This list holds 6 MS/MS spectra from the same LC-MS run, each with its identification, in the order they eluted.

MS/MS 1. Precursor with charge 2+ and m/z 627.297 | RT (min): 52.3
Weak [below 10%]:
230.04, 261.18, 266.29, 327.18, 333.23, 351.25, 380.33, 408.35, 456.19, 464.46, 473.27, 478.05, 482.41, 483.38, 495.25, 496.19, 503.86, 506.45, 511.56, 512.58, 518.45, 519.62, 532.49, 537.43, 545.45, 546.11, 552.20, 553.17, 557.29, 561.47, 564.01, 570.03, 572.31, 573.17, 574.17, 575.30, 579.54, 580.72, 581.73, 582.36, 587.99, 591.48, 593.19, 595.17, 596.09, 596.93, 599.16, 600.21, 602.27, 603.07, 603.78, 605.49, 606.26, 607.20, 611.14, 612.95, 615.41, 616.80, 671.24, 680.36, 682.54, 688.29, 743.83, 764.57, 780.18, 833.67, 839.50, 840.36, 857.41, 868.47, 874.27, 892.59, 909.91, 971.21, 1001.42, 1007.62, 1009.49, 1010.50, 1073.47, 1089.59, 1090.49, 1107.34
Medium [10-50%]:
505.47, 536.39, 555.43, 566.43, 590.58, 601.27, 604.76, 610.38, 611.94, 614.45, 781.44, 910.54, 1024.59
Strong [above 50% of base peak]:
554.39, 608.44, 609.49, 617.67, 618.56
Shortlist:
- NDNETNWNLK(+6) | very strong
Calculated mass: 1252.5780 Da
Cleavages seen: 7 of 9
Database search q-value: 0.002
Order not fixed by the main ion series: N1-D2, L9-K10
Assignments: 230.04 = b2, 266.29 = y2, 327.18 = b3-17, 380.33 = y3, 456.19 = b4-17, 473.27 = b4, 557.29 = b5-17, 566.43 = y4, 618.56 = p-18^2, 671.24 = b6-17, 680.36 = y5, 688.29 = b6, 781.44 = y6, 857.41 = b7-17, 892.59 = y7-18, 910.54 = y7, 1024.59 = y8

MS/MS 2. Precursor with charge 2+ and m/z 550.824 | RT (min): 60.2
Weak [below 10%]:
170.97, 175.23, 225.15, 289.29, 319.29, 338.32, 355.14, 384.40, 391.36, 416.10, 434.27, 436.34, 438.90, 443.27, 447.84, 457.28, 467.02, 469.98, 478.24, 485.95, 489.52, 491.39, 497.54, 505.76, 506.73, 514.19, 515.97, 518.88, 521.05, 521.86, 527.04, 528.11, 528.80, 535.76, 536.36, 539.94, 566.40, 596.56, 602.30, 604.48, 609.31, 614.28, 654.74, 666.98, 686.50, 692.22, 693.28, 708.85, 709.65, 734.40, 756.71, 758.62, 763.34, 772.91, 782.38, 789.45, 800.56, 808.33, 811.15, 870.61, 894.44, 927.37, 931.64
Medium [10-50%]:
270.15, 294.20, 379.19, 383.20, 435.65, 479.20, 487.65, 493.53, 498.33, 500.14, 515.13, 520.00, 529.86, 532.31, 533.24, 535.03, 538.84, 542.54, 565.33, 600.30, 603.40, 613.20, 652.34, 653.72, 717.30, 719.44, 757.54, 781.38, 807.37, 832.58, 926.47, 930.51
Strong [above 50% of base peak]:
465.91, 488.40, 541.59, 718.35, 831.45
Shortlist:
- AVVIDDPPLR(+6) | very strong
Calculated mass: 1099.6333 Da
Cleavages seen: 7 of 9
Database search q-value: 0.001
Order not fixed by the main ion series: A1-V2, L9-R10
Assignments: 270.15 = b3, 294.20 = y2, 383.20 = b4, 391.36 = y3, 465.91 = y8^2, 488.40 = y4, 489.52 = y4 isotope, 498.33 = b5, 541.59 = p-18^2, 603.40 = y5, 604.48 = y5 isotope, 613.20 = b6, 614.28 = b6 isotope, 718.35 = y6, 719.44 = y6 isotope, 789.45 = b8-18, 807.37 = b8, 808.33 = b8 isotope, 831.45 = y7, 832.58 = y7 isotope, 930.51 = y8, 931.64 = y8 isotope

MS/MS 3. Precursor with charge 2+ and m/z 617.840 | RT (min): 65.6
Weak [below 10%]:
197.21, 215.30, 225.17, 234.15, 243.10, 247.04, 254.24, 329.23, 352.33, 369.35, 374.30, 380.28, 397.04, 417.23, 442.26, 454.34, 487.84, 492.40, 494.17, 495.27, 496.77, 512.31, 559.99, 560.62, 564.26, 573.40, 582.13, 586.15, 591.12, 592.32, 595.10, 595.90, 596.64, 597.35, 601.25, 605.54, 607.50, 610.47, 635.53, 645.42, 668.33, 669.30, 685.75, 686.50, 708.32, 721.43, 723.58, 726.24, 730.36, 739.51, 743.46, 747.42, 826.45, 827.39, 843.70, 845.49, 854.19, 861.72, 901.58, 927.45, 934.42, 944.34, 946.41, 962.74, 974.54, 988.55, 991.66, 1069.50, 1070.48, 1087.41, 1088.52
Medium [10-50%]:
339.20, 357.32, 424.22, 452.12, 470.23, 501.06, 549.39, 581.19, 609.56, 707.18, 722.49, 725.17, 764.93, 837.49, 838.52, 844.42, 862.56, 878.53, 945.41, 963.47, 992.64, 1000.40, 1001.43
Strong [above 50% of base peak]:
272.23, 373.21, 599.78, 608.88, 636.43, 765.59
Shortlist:
- EINIESGLTPR(+6) | strong
Calculated mass: 1233.6660 Da
Cleavages seen: 6 of 10
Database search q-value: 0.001
Order not fixed by the main ion series: E1-I2, L8-R11
Assignments: 215.30 = a2, 225.17 = b2-18, 243.10 = b2, 329.23 = a3, 339.20 = b3-18, 357.32 = b3, 442.26 = a4, 452.12 = b4-18, 470.23 = b4, 492.40 = y4, 549.39 = y5, 581.19 = b5-18, 582.13 = b5-18 isotope, 608.88 = p-18^2, 636.43 = y6, 668.33 = b6-18, 686.50 = b6, 743.46 = b7, 747.42 = y7-18, 765.59 = y7, 878.53 = y8, 974.54 = y9-18, 992.64 = y9

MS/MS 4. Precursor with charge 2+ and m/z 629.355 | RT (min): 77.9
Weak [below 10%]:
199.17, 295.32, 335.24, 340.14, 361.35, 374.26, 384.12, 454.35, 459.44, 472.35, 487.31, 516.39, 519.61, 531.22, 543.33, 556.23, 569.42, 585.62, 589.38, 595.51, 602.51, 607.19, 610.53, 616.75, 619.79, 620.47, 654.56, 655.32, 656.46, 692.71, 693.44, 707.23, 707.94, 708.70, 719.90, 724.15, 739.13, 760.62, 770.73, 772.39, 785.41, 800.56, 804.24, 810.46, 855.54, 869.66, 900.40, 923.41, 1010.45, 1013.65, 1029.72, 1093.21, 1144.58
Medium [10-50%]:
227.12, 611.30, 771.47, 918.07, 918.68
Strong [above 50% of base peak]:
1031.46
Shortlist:
- IIIFDSDLSTK(+6) | very strong
Calculated mass: 1256.6959 Da
Cleavages seen: 4 of 10
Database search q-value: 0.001
Order not fixed by the main ion series: S6-K11
Assignments: 199.17 = a2, 227.12 = b2, 340.14 = b3, 487.31 = b4, 516.39 = y9^2, 602.51 = b5, 620.47 = p-18^2, 656.46 = y6, 771.47 = y7, 772.39 = y7 isotope, 900.40 = y8-18, 918.68 = y8, 1031.46 = y9

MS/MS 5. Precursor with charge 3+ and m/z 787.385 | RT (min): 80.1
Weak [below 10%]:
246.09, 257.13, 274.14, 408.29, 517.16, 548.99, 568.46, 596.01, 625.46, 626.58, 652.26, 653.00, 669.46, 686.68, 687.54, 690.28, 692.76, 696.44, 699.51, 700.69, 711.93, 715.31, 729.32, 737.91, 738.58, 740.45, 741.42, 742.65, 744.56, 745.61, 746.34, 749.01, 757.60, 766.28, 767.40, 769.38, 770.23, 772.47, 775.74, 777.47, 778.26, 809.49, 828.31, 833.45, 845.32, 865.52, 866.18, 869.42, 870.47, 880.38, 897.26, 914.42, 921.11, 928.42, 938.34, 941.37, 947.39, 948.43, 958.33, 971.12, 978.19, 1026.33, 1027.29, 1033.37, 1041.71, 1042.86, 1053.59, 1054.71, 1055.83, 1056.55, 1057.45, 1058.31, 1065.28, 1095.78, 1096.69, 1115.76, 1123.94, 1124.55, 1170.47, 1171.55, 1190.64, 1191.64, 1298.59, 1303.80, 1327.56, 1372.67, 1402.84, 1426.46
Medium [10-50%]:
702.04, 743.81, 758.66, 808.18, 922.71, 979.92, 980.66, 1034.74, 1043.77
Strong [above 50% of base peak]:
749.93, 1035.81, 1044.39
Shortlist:
- IC(cam)QDNDVIVIHDEIQC(cam)GLGR(+6) | very strong
Calculated mass: 2359.1356 Da
Cleavages seen: 15 of 19
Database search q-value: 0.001
Order not fixed by the main ion series: C16-R20
Assignments: 274.14 = b2, 517.16 = b4, 568.46 = y5, 596.01 = y10^2, 696.44 = y6, 702.04 = y12^2, 711.93 = b12^2, 743.81 = y19-18^3, 749.93 = y19^3, 758.66 = y13^2, 808.18 = y14^2, 809.49 = y7, 865.52 = y15^2, 922.71 = y16^2, 938.34 = y8, 979.92 = y17^2, 1044.39 = y18^2, 1053.59 = y9, 1054.71 = y9 isotope, 1190.64 = y10, 1191.64 = y10 isotope, 1303.80 = y11

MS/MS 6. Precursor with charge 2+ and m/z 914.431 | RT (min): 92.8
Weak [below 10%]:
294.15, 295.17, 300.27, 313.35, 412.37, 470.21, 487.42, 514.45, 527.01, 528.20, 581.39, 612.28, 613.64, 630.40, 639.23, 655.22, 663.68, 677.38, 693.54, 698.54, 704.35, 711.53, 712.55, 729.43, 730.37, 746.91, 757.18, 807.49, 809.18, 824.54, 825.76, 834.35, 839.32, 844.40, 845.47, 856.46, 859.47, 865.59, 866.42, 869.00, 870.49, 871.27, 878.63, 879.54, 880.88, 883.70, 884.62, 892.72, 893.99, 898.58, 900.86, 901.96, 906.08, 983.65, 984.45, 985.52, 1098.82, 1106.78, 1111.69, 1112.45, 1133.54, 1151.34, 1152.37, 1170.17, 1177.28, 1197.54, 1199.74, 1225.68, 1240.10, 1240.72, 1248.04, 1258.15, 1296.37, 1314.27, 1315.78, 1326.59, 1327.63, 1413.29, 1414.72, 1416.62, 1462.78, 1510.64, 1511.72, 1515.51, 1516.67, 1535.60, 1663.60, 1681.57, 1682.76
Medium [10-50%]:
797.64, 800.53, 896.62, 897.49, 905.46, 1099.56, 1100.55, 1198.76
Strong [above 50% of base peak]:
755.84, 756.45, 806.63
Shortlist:
- SETPSQVDC(cam)FYTLFK(+6) | very strong
Calculated mass: 1826.8492 Da
Cleavages seen: 9 of 14
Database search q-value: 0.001
Order not fixed by the main ion series: S1-E2, P4-S5, T12-K15
Assignments: 514.45 = y4, 612.28 = b6-18, 677.38 = y5, 729.43 = b7, 755.84 = y12^2, 797.64 = y13-18^2, 806.63 = y13^2, 824.54 = y6, 844.40 = b8, 845.47 = b8 isotope, 905.46 = p-18^2, 984.45 = y7, 985.52 = y7 isotope, 1099.56 = y8, 1100.55 = y8 isotope, 1198.76 = y9, 1199.74 = y9 isotope, 1326.59 = y10, 1510.64 = y12 or b13-18

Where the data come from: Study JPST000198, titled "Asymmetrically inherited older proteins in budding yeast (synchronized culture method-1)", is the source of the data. The sample was prepared from Saccharomyces cerevisiae. The study looks for older proteins that are asymmetrically kept by budding yeast mother cells during division. Cells were synchronized in G1 with alpha-factor mating pheromone, then grown through one cycle while newly made proteins were labelled with a stable isotope amino acid. Mother and daughter cells were then separated and analysed in three datasets, each split into fractions. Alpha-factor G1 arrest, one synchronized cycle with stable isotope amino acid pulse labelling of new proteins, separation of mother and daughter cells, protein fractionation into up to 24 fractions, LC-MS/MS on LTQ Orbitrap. The peptides result from digestion with trypsin. Run on LTQ Orbitrap. Low-resolution MS/MS; allow 0.5 m/z on fragment masses.